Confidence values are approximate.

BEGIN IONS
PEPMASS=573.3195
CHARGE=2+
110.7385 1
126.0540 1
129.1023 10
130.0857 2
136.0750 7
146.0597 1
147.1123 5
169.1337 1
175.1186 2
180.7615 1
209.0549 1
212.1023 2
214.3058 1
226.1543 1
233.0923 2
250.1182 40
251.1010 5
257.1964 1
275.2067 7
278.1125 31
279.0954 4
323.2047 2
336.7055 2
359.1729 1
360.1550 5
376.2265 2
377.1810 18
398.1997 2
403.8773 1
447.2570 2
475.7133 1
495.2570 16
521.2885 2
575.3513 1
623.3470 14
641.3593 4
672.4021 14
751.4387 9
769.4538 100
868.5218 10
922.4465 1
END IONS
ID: NYVPPKGDKK (secure)
Chemical formula: C52H84N14O15
Explained intensity: 90%
Bonds covered: 7 of 9
Protein match: High mobility group protein B2 (HMGB2, P26583)
Location: 77-86
Neutral mass: 1144.624 Da
Ion assignments:
mz,ion
129.10,y(1)-H2O
130.09,y(1)-NH3
136.08,imm(Y)
147.11,y(1)
226.15,int PK
250.12,a(2)
257.20,y(2)-H2O
275.21,y(2)
278.11,b(2)
323.20,int PPK
336.71,y(6)(2+)
359.17,b(3)-H2O
360.16,b(3)-NH3
376.23,y(7)-H2O(2+)
377.18,b(3)
398.20,int PKGD
447.26,y(4)
495.26,int PPKGD
575.35,y(5)
623.35,int PPKGDK
672.40,y(6)
751.44,y(7)-H2O
769.45,y(7)
868.52,y(8)

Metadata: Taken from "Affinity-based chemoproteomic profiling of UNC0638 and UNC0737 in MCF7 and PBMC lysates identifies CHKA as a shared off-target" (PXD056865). Biological source: Homo sapiens. Affinity-based chemoproteomics was used to find protein targets of the G9a/GLP inhibitor UNC0638 and its inactive control UNC0737. A biotinylated UNC0638 analogue on streptavidin beads enriched binders from MCF7 or PBMC lysates pre-incubated with DMSO, UNC0638 or UNC0737 as competitors. Sample details: strain: peripheral blood mononuclear cells; material: whole cell lysate; extract: affinity pull-down on immobilised UNC0965 (biotinylated UNC0638). The sample was digested using trypsin. Instrument: Q Exactive. Fragments with a clear isotope pattern were recalculated as singly charged ions.